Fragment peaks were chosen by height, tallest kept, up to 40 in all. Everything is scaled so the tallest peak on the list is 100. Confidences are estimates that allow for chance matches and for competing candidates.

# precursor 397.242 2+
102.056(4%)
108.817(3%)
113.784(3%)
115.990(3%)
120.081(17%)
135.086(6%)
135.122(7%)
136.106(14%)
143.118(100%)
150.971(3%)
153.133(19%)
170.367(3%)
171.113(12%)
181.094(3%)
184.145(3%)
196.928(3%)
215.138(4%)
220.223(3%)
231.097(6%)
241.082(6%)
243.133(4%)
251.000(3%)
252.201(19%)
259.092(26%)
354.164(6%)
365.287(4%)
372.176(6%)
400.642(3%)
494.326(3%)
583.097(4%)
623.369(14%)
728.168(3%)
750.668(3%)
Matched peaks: 153.13 (y1+ +K(+6.02)), 252.20 (y2+ +V), 365.29 (y3+ +L), 494.33 (y4+ +E), 623.37 (y5+ +E), 171.11 (b2+ +GL), 135.12 (y1-H2O+), 136.11 (y1-NH3+), 143.12 (a2+), 215.14 (internal-LE-CO), 231.10 (internal-EE-CO), 241.08 (internal-EE-H2O), 243.13 (internal-LE), 259.09 (internal-EE), 354.16 (internal-LEE-H2O), 372.18 (internal-LEE), 102.06 (E immonium)
Likeliest peptide: GLEELVK(+6.02) 0.99
Intensity explained: 79%
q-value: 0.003
Source protein: Filamin-B (Flnb, Q80X90)
Measured neutral mass: 792.469 Da

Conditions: Species: Mus musculus. Recorded for this sample: treatment: germ-free. Proteolysis was carried out with trypsin. Fragmentation used: HCD.